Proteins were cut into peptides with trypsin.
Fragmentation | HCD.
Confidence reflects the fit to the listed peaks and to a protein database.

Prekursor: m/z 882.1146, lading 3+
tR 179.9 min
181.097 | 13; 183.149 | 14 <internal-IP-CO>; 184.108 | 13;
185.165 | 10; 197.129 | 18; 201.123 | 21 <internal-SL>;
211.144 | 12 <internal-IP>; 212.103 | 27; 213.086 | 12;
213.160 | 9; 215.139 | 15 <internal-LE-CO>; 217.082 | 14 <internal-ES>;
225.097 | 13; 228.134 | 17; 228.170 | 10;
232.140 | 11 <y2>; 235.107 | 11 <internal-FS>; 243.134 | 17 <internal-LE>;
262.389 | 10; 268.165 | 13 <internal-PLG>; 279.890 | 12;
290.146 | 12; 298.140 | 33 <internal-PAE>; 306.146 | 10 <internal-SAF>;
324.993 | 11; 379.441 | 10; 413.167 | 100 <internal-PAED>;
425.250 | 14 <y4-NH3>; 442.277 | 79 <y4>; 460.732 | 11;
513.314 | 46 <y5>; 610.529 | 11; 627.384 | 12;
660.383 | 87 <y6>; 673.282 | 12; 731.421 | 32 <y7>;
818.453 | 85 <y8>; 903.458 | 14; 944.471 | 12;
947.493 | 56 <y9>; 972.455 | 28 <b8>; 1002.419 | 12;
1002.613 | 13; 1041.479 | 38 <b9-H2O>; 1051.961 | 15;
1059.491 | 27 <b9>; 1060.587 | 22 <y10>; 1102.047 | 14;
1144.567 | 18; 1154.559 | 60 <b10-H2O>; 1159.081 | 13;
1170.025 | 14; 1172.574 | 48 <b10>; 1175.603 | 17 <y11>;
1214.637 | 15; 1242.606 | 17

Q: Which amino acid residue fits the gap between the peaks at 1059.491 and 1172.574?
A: Spacing 113.083 -> leucine or isoleucine (L/I), residue mass 113.084.

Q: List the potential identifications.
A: VSWSLDHFSIPAEDLESAFAPLGR - probable, 90%

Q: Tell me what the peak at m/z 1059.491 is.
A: Assignment for m/z 1059.491: b9, i.e. the first 9 residues (VSWSLDHFS), charge 1+.

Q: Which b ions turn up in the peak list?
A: b8, b9 and b10.